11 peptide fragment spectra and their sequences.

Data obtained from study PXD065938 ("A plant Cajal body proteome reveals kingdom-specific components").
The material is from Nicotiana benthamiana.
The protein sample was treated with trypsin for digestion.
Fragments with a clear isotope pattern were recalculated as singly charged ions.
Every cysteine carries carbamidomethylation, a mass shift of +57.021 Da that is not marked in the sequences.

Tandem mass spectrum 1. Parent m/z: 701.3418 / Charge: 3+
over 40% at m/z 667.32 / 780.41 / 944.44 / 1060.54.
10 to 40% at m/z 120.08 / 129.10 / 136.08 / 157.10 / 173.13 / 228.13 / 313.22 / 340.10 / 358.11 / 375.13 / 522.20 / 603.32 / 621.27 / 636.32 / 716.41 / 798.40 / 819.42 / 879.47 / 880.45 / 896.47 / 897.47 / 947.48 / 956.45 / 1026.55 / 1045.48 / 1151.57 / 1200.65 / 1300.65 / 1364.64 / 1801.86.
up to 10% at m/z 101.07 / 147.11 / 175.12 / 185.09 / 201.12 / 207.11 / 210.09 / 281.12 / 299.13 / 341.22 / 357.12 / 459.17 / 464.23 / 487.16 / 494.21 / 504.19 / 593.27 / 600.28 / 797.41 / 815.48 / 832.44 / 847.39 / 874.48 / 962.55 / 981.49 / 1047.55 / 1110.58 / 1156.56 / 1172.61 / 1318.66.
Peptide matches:
- SGM(+15.99)VFNVSLGFQNLQTESK | 0.90
Peaks accounted for:
mz,ion
101.07,imm. Q
120.08,imm. F
129.10,y1-H2O
147.11,y1
464.23,y4
819.42,y7
947.48,y8
1151.57,y10

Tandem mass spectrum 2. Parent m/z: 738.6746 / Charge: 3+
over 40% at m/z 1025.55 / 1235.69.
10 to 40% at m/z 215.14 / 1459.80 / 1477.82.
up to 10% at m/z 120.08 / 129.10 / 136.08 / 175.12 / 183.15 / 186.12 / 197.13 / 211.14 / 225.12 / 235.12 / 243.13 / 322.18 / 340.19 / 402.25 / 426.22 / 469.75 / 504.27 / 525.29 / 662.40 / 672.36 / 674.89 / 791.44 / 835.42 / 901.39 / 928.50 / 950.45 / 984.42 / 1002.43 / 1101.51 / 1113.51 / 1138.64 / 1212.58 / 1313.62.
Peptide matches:
- GKDGEGDEITVYDYFVNHR | 0.90
Peaks accounted for:
mz,ion
120.08,imm. F
136.08,imm. Y
175.12,y1
186.12,b2
426.22,y3
525.29,y4
672.36,y5
835.42,y6
901.39,b9
950.45,y7
984.42,b10-H2O
1002.43,b10
1101.51,b11
1113.51,y8
1212.58,y9
1313.62,y10

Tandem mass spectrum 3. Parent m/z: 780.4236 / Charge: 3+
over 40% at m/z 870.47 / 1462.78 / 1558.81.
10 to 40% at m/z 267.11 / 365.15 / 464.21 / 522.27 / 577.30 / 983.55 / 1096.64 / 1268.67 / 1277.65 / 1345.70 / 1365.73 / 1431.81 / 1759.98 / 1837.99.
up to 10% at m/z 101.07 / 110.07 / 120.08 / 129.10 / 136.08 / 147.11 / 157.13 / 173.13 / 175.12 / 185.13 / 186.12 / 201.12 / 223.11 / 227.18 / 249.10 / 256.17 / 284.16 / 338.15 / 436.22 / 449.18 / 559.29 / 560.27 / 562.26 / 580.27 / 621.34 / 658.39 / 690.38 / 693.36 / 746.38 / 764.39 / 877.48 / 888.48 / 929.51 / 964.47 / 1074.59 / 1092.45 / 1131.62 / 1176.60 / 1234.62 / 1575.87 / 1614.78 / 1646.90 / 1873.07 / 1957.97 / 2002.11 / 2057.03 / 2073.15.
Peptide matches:
- EHAELLALPPHGSEVFIGGIPR | 0.99
Peaks accounted for:
mz,ion
110.07,imm. H
120.08,imm. F
157.13,int LA-CO
175.12,y1
185.13,int LA
227.18,int LL
249.10,b2-H2O
267.11,b2
338.15,b3
449.18,b4-H2O
562.26,b5-H2O
580.27,b5
693.36,b6
746.38,b7-H2O
764.39,b7
877.48,b8
1074.59,y10
1131.62,y11
1268.67,y12
1365.73,y13
1462.78,y14
1575.87,y15
1646.90,y16
1759.98,y17
1873.07,y18
2002.11,y19
2073.15,y20

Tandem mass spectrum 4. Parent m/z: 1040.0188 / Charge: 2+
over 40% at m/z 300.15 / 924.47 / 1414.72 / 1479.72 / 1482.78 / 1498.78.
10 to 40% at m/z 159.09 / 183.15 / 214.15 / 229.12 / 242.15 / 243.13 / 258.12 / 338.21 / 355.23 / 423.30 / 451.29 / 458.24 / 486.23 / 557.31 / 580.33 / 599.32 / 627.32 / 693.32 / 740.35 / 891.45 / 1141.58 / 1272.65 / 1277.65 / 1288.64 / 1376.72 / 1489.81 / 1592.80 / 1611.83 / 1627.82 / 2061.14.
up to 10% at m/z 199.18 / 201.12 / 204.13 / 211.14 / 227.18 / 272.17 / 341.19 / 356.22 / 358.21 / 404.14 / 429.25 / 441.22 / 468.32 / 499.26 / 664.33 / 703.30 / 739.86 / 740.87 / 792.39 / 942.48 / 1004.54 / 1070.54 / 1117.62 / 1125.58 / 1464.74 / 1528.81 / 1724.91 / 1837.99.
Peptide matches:
- SSNDWLVCLINLNTSTNK | 0.90
Peaks accounted for:
mz,ion
159.09,imm. W
404.14,b4
664.33,y6
703.30,b6
891.45,y8
1004.54,y9
1117.62,y10
1277.65,y11
1376.72,y12
1489.81,y13

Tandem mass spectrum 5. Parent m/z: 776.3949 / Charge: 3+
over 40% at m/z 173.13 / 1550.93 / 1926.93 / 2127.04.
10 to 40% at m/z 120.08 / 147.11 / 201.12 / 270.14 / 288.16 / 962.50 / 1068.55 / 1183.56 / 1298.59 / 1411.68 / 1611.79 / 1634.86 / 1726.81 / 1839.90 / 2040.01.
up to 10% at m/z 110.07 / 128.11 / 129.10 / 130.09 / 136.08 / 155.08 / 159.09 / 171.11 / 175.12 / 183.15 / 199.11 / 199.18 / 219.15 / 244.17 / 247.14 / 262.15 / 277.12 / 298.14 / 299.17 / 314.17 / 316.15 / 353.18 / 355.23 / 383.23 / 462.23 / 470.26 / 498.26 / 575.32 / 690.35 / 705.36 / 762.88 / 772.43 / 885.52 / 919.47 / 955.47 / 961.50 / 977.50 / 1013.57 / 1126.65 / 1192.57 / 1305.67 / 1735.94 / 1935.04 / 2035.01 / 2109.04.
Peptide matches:
- SLSLSLDSLLDYSDKDIAESR | 0.99
Peaks accounted for:
mz,ion
136.08,imm. Y
173.13,a2
175.12,y1
201.12,b2
262.15,y2
270.14,b3-H2O
288.16,b3
298.14,int SLD-H2O
314.17,int IAE
316.15,int SLD
383.23,b4-H2O
462.23,y4
470.26,b5-H2O
575.32,y5
690.35,y6
762.88,y13++
1183.56,y10
1298.59,y11
1411.68,y12
1611.79,y14
1726.81,y15
1839.90,y16
1926.93,y17
2040.01,y18
2109.04,y19-H2O
2127.04,y19

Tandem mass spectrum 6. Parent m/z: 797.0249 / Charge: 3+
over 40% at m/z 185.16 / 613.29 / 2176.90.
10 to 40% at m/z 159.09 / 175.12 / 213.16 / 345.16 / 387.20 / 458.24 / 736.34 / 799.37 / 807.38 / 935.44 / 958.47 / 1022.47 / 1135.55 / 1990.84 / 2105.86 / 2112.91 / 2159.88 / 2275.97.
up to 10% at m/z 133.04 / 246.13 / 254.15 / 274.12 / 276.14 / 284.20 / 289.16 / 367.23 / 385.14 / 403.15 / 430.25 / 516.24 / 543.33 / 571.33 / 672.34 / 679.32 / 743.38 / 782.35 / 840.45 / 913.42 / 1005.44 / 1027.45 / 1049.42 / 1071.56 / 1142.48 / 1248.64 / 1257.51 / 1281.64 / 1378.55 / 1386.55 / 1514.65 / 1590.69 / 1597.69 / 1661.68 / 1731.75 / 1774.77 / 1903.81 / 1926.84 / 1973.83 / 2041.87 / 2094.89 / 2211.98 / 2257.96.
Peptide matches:
- IVADSEIM(+15.99)KEDDNNWPEPDR | 0.99
Peaks accounted for:
mz,ion
159.09,imm. W
175.12,y1
185.16,a2
213.16,b2
276.14,int M(+15.99)K
284.20,b3
387.20,y3
403.15,int ADSE
516.24,y4
613.29,y5
782.35,y6-NH3
799.37,y6
913.42,y7
1027.45,y8
1142.48,y9
1257.51,y10
1386.55,y11
1514.65,y12
1590.69,b14
1597.69,y13-CH4SO
1661.68,y13
1774.77,y14
1903.81,y15
1926.84,y16-CH4SO
1973.83,y16-NH3
1990.84,y16
2041.87,y17-CH4SO
2105.86,y17
2112.91,y18-CH4SO
2159.88,y18-NH3
2176.90,y18
2211.98,y19-CH4SO
2257.96,y19-H2O
2275.97,y19

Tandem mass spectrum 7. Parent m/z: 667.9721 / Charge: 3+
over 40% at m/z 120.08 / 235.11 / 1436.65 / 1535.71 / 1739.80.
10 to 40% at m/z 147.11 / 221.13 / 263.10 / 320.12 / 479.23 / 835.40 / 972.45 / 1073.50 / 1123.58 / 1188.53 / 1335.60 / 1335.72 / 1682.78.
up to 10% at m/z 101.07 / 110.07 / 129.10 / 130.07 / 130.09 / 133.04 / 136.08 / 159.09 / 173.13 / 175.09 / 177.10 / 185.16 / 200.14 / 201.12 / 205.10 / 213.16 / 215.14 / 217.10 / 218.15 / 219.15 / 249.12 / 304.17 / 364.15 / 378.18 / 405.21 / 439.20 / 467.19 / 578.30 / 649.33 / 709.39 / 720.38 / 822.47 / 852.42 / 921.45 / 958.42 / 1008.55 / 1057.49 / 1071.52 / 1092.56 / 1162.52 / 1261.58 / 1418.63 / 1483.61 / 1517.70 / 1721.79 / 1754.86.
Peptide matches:
- DFGFVTFDTHDAAVTCAK | 0.99
Peaks accounted for:
mz,ion
110.07,imm. H
120.08,imm. F
129.10,y1-H2O
130.09,y1-NH3
133.04,imm. C(cam)
147.11,y1
177.10,int FG-CO
200.14,y2-H2O
201.12,y2-NH3
205.10,int FG
218.15,y2
221.13,int TF-CO
235.11,a2
249.12,int TF
263.10,b2
304.17,int GFV
320.12,b3
364.15,int TFD
378.18,y3
405.21,int GFVT
439.20,a4
467.19,b4
479.23,y4
578.30,y5
649.33,y6
720.38,y7
835.40,y8
972.45,y9
1073.50,y10
1188.53,y11
1335.60,y12
1418.63,y13-H2O
1436.65,y13
1517.70,y14-H2O
1535.71,y14
1682.78,y15
1721.79,y16-H2O
1739.80,y16

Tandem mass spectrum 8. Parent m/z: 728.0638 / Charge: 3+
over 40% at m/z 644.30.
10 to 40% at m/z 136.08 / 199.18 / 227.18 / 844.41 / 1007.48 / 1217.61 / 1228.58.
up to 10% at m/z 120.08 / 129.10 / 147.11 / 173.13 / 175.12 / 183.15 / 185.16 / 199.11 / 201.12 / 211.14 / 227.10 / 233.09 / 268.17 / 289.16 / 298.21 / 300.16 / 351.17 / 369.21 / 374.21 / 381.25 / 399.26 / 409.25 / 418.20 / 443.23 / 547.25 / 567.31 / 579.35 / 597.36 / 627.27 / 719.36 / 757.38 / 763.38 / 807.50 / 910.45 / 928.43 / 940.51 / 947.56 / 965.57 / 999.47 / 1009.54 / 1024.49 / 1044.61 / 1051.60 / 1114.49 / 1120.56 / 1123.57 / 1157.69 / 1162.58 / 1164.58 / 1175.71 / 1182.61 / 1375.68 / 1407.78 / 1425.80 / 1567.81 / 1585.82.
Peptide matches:
- LLATPTPIGTPLYSIPEENR | 0.99
Peaks accounted for:
mz,ion
136.08,imm. Y
173.13,int SI-CO
175.12,y1
183.15,int PI-CO
199.11,int TP
199.18,a2
201.12,int SI
211.14,int PI
227.10,int PE
227.18,b2
268.17,int PIG
289.16,y2
298.21,b3
300.16,int TPT
369.21,int TPIG
374.21,int PLY
381.25,b4-H2O
399.26,b4
409.25,int PTPI
418.20,y3
547.25,y4
567.31,int PTPIGT
579.35,b6-H2O
597.36,b6
627.27,y5-NH3
644.30,y5
757.38,y6
807.50,b8
844.41,y7
947.56,b10-H2O
965.57,b10
1007.48,y8
1044.61,b11-H2O
1120.56,y9
1157.69,b12-H2O
1175.71,b12
1217.61,y10
1375.68,y12
1407.78,b14-H2O
1425.80,b14
1567.81,y14-H2O
1585.82,y14

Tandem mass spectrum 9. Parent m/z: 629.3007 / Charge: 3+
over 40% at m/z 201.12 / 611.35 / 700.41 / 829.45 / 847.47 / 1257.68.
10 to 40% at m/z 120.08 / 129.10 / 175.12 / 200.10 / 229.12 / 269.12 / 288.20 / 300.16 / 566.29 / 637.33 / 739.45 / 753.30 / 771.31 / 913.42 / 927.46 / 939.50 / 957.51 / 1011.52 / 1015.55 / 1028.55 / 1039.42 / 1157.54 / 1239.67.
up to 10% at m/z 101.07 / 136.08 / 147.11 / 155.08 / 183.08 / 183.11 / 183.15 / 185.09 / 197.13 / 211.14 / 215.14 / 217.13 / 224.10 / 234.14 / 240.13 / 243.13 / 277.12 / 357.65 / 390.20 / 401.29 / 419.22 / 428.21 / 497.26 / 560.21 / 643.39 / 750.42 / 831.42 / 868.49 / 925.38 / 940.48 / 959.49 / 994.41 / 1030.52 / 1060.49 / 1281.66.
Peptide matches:
- SPGGM(+15.99)GGPGGPGNPLAFGQSK | 0.99
Peaks accounted for:
mz,ion
101.07,imm. Q
120.08,imm. F
129.10,y1-H2O
147.11,y1
185.09,b2
224.10,b3-H2O
234.14,y2
269.12,int PGN
419.22,y4
560.21,b7
566.29,y5
637.33,y6
753.30,b10-H2O
771.31,b10
829.45,y8-H2O
847.47,y8
925.38,b12
1039.42,b13

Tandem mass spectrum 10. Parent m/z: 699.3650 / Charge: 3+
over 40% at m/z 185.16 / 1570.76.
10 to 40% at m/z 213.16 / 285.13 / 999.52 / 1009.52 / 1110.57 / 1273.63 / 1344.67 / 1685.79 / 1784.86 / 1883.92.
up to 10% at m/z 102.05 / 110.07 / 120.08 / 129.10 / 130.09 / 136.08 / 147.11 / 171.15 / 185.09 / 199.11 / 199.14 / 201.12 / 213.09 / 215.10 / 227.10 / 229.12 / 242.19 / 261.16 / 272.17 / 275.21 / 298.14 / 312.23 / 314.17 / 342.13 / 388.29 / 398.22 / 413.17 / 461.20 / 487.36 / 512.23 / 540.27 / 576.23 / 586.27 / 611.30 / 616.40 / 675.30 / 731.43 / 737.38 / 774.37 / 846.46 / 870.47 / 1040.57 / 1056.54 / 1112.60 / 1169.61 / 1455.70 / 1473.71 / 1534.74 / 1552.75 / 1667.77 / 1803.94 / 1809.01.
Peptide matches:
- VIVVDPEAYTYDDEVLKK | 0.99
Peaks accounted for:
mz,ion
102.05,imm. E
129.10,y1-H2O
130.09,y1-NH3
136.08,imm. Y
147.11,y1
171.15,int VV-CO
185.09,int DP-CO
185.16,a2
199.11,int PE-CO
199.14,int VV
201.12,int EV-CO
213.09,int DP
213.16,b2
215.10,int VD
227.10,int PE
229.12,int EV
242.19,int LK
275.21,y2
298.14,int PEA
312.23,b3
314.17,int VVD
342.13,int DPE
388.29,y3
413.17,int DPEA
461.20,int PEAY
487.36,y4
616.40,y5
731.43,y6
846.46,y7
1009.52,y8
1110.57,y9
1273.63,y10
1344.67,y11
1455.70,y12-H2O
1473.71,y12
1552.75,y13-H2O
1570.76,y13
1667.77,y14-H2O
1685.79,y14
1784.86,y15
1883.92,y16

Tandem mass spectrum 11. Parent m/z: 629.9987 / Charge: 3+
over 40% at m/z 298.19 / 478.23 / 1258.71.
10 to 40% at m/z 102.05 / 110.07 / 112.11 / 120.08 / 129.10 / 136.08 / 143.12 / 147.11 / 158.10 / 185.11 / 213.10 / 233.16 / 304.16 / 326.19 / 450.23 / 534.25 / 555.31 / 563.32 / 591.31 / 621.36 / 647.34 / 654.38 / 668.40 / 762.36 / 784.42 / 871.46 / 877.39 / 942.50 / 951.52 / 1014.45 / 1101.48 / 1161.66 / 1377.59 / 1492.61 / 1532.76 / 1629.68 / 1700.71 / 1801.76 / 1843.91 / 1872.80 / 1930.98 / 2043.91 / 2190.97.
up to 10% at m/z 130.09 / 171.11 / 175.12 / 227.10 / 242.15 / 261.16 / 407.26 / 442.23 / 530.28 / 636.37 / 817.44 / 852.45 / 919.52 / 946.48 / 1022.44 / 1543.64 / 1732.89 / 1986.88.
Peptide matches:
- TPLATLGYEASYDIFVK | 0.90
Peaks accounted for:
mz,ion
102.05,imm. E
120.08,imm. F
129.10,y1-H2O
130.09,y1-NH3
136.08,imm. Y
147.11,y1
171.11,a2
621.36,y5
636.37,b7-H2O
654.38,b7
784.42,y6
817.44,b8
871.46,y7
942.50,y8
946.48,b9